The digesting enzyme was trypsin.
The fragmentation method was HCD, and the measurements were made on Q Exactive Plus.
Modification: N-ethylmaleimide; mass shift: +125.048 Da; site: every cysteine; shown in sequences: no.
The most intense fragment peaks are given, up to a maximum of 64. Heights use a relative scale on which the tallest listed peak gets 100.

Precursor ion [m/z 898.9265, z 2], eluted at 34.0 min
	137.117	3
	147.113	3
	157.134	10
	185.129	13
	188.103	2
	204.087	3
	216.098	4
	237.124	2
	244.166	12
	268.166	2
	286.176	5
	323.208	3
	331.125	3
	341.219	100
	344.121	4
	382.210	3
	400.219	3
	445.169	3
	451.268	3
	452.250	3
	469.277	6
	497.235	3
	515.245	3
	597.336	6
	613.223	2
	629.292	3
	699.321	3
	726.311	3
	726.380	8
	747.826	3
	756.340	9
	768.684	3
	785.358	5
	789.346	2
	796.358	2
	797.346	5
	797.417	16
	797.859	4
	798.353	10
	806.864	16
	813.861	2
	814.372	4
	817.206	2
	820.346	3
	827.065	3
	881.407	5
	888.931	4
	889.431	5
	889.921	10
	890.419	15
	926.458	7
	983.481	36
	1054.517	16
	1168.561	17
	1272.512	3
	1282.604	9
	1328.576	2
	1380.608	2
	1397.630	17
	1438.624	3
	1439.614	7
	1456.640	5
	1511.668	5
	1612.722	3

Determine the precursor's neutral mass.
1795.838 Da, where the mass equals 2 times (m/z − 1.00728).

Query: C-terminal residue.
Lysine (K).

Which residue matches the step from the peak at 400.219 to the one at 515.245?
Here the gap is 115.026, a match for asparagine (N) with deamidation with its residue mass of 115.027.

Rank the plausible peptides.
ALTNN(+0.98)NNAGEAEQQPPK - high, 99%

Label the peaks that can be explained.
y1 147.11; a2 157.13; b2 185.13; internal-TN-CO 188.10; internal-TN 216.10; y2 244.17; b3-H2O 268.17; b3 286.18; y3-H2O 323.21; internal-TNN(+0.98) 331.13; y3 341.22; internal-NN(+0.98)N 344.12; b4-H2O 382.21; b4 400.22; internal-TNN(+0.98)N 445.17; y4-H2O 451.27; y4-NH3 452.25; y4 469.28; b5-H2O 497.24; b5 515.25; y5 597.34; b6 629.29; y13++ 699.32; b7-NH3 726.31; y6 726.38; y14-NH3++ 747.83; y14++ 756.34; b8-H2O 796.36; b8-NH3 797.35; y7 797.42; y15-H2O++ 797.86; y15-NH3++ 798.35; y15++ 806.86; b8 814.37; p-H2O++ 889.92; p-NH3++ 890.42; y8 926.46; y9 983.48; y10 1054.52; y11 1168.56; y12 1282.60; b13 1328.58; y13-NH3 1380.61; y13 1397.63; b14-H2O 1438.62; b14-NH3 1439.61; b14 1456.64; y14 1511.67; y15 1612.72